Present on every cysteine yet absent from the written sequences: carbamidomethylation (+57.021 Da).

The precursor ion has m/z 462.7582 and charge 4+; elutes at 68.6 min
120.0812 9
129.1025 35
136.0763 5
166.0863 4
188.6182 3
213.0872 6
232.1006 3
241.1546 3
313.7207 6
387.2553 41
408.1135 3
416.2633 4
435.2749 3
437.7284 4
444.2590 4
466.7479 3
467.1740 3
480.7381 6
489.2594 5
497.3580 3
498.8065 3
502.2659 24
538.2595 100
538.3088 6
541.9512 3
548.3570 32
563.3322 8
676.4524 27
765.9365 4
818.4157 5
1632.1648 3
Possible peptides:
* SRFCRGVPDPKIRIF (prob. 0.90)
Calculated mass: 1846.9988 Da; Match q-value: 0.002; Taxon: Trichoplusia ni; Neutral mass: 1847.004 Da; Stretches of unproven order: S1-D9, R13-I14
Fragment assignments:
120.0812 F immonium
166.0863 y1
213.0872 internal PD
387.2553 y6^2+
435.2749 y3
538.2595 b9^2+
548.3570 y4
676.4524 y5

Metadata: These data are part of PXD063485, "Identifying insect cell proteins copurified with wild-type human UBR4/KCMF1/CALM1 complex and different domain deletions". The origin of the sample is Trichoplusia ni. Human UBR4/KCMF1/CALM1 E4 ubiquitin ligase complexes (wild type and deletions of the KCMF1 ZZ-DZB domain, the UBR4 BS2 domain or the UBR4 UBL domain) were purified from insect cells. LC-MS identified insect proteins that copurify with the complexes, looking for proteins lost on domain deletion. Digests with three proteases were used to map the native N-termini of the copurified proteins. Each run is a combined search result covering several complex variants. Sample details: strain: High Five cells; material: purified recombinant human UBR4/KCMF1/CALM1 complex with copurified insect proteins; extract: HisTrap affinity and size-exclusion purification. The proteins had been digested by Asp-N. Fragmentation was carried out by HCD, with Orbitrap Exploris 480 as the instrument.